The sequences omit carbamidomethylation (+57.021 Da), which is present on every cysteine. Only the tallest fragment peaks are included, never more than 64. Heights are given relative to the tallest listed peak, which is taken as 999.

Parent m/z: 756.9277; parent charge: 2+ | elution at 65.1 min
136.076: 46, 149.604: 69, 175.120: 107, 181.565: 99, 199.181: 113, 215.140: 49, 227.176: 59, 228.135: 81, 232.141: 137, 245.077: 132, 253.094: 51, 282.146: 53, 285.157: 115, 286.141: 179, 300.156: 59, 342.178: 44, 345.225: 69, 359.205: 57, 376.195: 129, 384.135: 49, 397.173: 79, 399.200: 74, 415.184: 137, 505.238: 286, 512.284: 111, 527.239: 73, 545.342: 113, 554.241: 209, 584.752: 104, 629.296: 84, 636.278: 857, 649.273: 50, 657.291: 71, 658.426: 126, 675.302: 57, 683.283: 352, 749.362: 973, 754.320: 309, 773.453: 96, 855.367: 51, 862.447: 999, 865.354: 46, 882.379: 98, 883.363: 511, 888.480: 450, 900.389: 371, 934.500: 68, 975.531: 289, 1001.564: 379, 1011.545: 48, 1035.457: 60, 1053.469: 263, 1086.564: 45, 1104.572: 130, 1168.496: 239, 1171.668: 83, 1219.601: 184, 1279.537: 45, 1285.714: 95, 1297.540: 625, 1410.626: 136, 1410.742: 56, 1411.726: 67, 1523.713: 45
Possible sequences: {"INNK[Acetyl]IDDISLIGR": "99%"}
Formula: C65H113N19O22 | Calculated monoisotopic mass: 1511.8308 Da | Intensity explained: 17% | Cleavages seen: 10 of 12 | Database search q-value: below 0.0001 | Protein: DNA polymerase delta small subunit (POL31, P46957) | Position in protein: 244-256
Matched peaks: 175.120 -> y1 | 232.141 -> y2 | 345.225 -> y3 | 545.342 -> y5 | 658.426 -> y6 | 773.453 -> y7 | 888.480 -> y8 | 1001.564 -> y9 | 1171.668 -> y10 | 1285.714 -> y11 | 228.135 -> b2 | 342.178 -> b3 | 512.284 -> b4

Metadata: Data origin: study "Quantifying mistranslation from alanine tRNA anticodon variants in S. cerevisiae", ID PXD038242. Sampled organism(s): Saccharomyces cerevisiae. Experimental condition: material: cells; medium: medium lacking leucine and uracil. Protease used: trypsin. Instrument = Orbitrap Eclipse; fragmentation = HCD.